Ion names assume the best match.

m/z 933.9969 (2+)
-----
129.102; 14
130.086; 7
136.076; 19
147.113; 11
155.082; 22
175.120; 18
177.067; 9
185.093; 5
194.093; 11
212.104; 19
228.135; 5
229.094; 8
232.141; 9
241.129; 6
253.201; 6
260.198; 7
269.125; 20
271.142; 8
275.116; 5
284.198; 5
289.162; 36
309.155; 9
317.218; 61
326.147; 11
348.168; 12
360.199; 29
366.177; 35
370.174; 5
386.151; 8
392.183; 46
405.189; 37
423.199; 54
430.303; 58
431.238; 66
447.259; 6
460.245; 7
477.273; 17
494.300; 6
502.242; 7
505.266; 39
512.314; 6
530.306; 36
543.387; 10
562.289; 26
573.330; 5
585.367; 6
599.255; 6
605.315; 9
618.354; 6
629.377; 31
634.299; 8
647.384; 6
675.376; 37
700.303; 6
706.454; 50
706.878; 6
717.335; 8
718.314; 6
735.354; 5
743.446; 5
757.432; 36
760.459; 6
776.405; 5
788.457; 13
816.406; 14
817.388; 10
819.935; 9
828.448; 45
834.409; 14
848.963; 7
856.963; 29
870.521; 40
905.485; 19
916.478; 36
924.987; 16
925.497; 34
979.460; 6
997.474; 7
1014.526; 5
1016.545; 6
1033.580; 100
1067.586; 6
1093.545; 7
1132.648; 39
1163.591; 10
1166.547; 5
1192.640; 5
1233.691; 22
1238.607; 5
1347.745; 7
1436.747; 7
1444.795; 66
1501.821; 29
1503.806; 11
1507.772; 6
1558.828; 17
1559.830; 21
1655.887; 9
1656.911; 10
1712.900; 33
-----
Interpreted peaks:
y1: 175.120
y2: 232.141
y3: 289.162
y4: 360.199
y5: 431.238
y6: 530.306
y7: 629.377
y8: 757.432
y9: 870.521
y10: 1033.580
y11: 1132.648
y12: 1233.691
y13: 1347.745
y14: 1444.795
y15: 1501.821
y16: 1558.828
y17: 1655.887
y17^2: 828.448
y18: 1712.900
y18^2: 856.963
y19^2: 905.485
b2: 155.082
b3: 212.104
b4: 309.155
b5: 366.177
b6: 423.199
b8: 634.299
b9: 735.354
b10: 834.409
b11: 997.474
b13: 1238.607
b15: 1436.747
b16: 1507.772
y10-NH3: 1016.545
y17-NH3^2: 819.935
b3-H2O: 194.093
b5-H2O: 348.168
b6-H2O: 405.189
b7-H2O: 502.242
b9-H2O: 717.335
b9-NH3: 718.314
b10-H2O: 816.406
b10-NH3: 817.388
b11-H2O: 979.460
b12-NH3: 1093.545
prec-H2O^2: 924.987
prec-NH3^2: 925.497
internal-QV: 228.135
internal-GPN: 269.125
internal-GGPN: 326.147
internal-GPNT: 370.174
internal-TVYL: 477.273
imm Y: 136.076
y16 13C: 1559.830
Ranking: {"GPGPGGPNTVYLQVVAAGGR": "high"}
Mods: none; Molecular formula: C82H131N25O25; Calculated mass: 1865.9748 Da; Precursor error: +2.4 ppm; Intensity explained: 66%; Bond coverage: 19 of 19; Source protein: Zinc phosphodiesterase ELAC protein 2 (Elac2, Q80Y81); Location: 41-60; Order not fixed by the main ion series: none

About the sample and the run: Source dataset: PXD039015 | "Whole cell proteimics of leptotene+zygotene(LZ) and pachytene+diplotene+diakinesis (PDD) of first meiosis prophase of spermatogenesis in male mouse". Biological source: Mus musculus. The proteins underwent trypsin digestion. Acquisition: HCD on Q Exactive Plus.